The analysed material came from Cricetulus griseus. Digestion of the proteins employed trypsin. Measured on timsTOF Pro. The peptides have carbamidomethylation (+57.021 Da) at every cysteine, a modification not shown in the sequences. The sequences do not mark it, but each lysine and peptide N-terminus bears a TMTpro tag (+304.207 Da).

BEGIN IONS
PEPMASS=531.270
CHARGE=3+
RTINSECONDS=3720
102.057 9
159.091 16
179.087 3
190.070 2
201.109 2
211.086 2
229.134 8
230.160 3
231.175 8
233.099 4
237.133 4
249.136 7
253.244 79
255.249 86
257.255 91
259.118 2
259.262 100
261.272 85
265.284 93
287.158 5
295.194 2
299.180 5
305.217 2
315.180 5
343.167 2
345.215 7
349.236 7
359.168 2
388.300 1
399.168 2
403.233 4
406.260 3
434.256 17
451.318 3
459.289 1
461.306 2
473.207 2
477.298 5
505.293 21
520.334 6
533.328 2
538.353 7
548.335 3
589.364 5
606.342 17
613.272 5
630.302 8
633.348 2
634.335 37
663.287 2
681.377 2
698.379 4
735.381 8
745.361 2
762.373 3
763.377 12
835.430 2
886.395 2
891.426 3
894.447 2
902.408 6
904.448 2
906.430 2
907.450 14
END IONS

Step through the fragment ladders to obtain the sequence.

Charge 3+ and m/z 531.270 put the neutral mass of the precursor at 1590.788 Da.

y series, C-terminal residue first, counted from water plus a proton (19.018):
y1 451.318: +432.300 = K(+304.21)
y2 538.353: +87.035 = S
y3 698.379: +160.026 = C(+57.02)
How far from the last y ion to MH+? 893.42 = a gap, not read here

b ladder as read from the N-terminus, with a proton (1.007) as the base:
b1 434.256: +433.249 = E with the terminal +304.21
b2 505.293: +71.037 = A
b3 634.335: +129.042 = E
b4 763.377: +129.042 = E

Between the cleavages of b 763.377 and y 698.379, by the precursor mass: 131.05 = M

The spectrum is assigned to EAEEMCSK, calculated mass 1590.788 Da.

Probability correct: 99%
Assigned peaks: 406.260 = a1 | 434.256 = b1 | 451.318 = y1 | 477.298 = a2 | 505.293 = b2 | 538.353 = y2 | 606.342 = a3 | 634.335 = b3 | 698.379 = y3 | 735.381 = a4 | 745.361 = b4-H2O | 763.377 = b4